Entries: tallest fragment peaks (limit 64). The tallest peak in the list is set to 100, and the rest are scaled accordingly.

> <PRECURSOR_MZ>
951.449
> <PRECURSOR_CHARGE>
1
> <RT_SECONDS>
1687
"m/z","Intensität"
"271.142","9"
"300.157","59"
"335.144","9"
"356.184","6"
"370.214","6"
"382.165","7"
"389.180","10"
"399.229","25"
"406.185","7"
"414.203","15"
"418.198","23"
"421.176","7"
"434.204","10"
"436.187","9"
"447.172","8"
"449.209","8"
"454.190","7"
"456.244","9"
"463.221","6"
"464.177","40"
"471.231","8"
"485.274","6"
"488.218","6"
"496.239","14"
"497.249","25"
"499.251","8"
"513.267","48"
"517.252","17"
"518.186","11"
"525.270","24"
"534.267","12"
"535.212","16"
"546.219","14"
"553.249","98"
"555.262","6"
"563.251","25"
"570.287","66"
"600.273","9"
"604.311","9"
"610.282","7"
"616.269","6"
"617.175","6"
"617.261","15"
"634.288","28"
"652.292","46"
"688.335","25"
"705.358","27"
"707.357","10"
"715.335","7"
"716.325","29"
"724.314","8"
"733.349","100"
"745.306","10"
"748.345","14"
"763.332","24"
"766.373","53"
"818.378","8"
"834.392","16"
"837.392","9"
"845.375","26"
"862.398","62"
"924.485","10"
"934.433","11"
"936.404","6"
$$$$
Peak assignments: [(382.165, "y(3)"), (652.292, "y(6)"), (300.157, "b(3)"), (399.229, "b(4)"), (513.267, "b(5)"), (570.287, "b(6)"), (733.349, "b(7)"), (862.398, "b(8)"), (421.176, "y(4)-H2O"), (535.212, "y(5)-H2O"), (634.288, "y(6)-H2O"), (496.239, "b(5)-NH3"), (553.249, "b(6)-NH3"), (715.335, "b(7)-H2O"), (716.325, "b(7)-NH3"), (845.375, "b(8)-NH3"), (485.274, "a(5)"), (705.358, "a(7)"), (834.392, "a(8)"), (934.433, "parent-NH3"), (271.142, "VNG internal"), (370.214, "VVNG internal"), (434.204, "VNGY internal"), (464.177, "NGYE internal")]
Suggested sequence: AEVVNGYEA, 0.99
PTMs: none; Formula: C41H62N10O16; Calculated monoisotopic mass: 950.4345 Da; Bond coverage: 6 of 8; Protein match: Ankyrin repeat domain-containing protein 13A (ANKRD13A, Q8IZ07); Species: Homo sapiens

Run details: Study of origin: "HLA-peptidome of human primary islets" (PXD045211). Organism: Homo sapiens. Experimental condition: material: pancreatic islets; clinical group: non-diabetic donor; treatment: none (untreated); extract: HLA class I-bound peptides (W6/32 immunoprecipitation). Digestion protocol: none (no protease). Measurements were performed with timsTOF SCP as the instrument.